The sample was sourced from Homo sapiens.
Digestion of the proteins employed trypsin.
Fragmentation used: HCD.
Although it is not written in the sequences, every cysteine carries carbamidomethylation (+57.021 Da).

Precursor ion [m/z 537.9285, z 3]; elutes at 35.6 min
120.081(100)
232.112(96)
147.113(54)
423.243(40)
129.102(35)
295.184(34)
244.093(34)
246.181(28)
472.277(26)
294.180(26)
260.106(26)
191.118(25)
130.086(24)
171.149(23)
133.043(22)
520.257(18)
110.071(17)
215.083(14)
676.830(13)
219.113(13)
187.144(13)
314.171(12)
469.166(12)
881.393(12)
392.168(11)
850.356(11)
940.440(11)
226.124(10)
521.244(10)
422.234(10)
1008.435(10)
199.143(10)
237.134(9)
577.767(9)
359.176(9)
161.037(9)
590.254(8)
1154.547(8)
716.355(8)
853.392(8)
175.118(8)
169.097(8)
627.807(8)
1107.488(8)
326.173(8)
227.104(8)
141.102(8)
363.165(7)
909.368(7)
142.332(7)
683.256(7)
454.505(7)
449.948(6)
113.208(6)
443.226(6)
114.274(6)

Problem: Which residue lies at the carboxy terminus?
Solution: K (lysine).

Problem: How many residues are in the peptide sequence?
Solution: Number of residues: 14.

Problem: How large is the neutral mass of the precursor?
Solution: The calculation (m/z − 1.00728) × 3 returns 1610.764 Da.

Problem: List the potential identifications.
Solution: CVVVDVSHEDPEVK
Probability: 0.99

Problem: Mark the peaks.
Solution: 147.113: y1; 246.181: y2; 472.277: y4; 716.355: y6; 853.392: y7; 940.440: y8; 520.257: y9(2+); 1154.547: y10; 577.767: y10(2+); 676.830: y12(2+); 260.106: b2; 359.176: b3; 129.102: y1-18; 130.086: y1-17; 133.043: a1; 232.112: a2; 314.171: int(VVD); 326.173: int(PEV); 469.166: int(SHED); 110.071: Imm-H